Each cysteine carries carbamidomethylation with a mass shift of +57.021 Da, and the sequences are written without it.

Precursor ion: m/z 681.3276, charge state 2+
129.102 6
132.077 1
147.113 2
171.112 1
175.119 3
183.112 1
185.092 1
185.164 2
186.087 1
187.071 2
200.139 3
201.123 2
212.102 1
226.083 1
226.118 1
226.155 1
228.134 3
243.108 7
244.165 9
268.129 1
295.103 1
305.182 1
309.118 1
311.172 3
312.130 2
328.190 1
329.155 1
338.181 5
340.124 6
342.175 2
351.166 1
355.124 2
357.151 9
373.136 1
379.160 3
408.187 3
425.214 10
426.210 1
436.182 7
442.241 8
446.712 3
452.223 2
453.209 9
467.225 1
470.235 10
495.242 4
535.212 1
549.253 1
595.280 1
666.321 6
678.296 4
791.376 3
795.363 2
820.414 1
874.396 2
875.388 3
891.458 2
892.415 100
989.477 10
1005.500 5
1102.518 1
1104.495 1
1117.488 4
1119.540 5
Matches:
1) GGQNIPEAQEYR (confidence 99%)
Modifications: none
Elemental formula: C57H88N18O21
Mass error: +2.6 ppm
Bond coverage: 9 of 11
From protein: Vinculin (Vinc, A0A2B4SY67)
Position in protein: 218-229
Residues the ladder does not order: G1-Q3
Peak labels:
129.102 6 n/a
132.077 1 n/a
147.113 2 n/a
171.112 1 n/a
175.119 3 y1
183.112 1 n/a
185.092 1 n/a
185.164 2 n/a
186.087 1 int. GQ
187.071 2 n/a
200.139 3 int. NI-28
201.123 2 n/a
212.102 1 n/a
226.083 1 b3-17
226.118 1 n/a
226.155 1 n/a
228.134 3 int. NI
243.108 7 b3
244.165 9 n/a
268.129 1 n/a
295.103 1 n/a
305.182 1 n/a
309.118 1 n/a
311.172 3 n/a
312.130 2 n/a
328.190 1 n/a
329.155 1 a4
338.181 5 y2
340.124 6 b4-17
342.175 2 n/a
351.166 1 n/a
355.124 2 n/a
357.151 9 b4
373.136 1 n/a
379.160 3 n/a
408.187 3 n/a
425.214 10 n/a
426.210 1 n/a
436.182 7 n/a
442.241 8 a5
446.712 3 y7^2+
452.223 2 b5-18
453.209 9 b5-17
467.225 1 y3
470.235 10 b5
495.242 4 n/a
535.212 1 n/a
549.253 1 n/a
595.280 1 y4
666.321 6 y5
678.296 4 n/a
791.376 3 n/a
795.363 2 y6
820.414 1 n/a
874.396 2 n/a
875.388 3 y7-17
891.458 2 n/a
892.415 100 y7
989.477 10 n/a
1005.500 5 y8
1102.518 1 y9-17
1104.495 1 n/a
1117.488 4 n/a
1119.540 5 y9
Likely interfering peptide: EGADPTIEDETGK, 2+, precursor 681.30. Ions: 147.113 -> y1, 187.071 -> b2, 305.182 -> y3, 373.136 -> b4, 549.253 -> y5, 678.296 -> y6, 791.376 -> y7, 989.477 -> y9

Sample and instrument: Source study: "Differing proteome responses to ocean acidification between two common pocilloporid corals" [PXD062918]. The sample material stems from Stylophora pistillata. The sample: material: whole body tissue; treatment: seawater pCO2 ~940 ppm; time: 62 days; medium: seawater at 28 C; method: Q Exactive HF, label-free. Digestion: trypsin. Tandem mass spectra were obtained by HCD.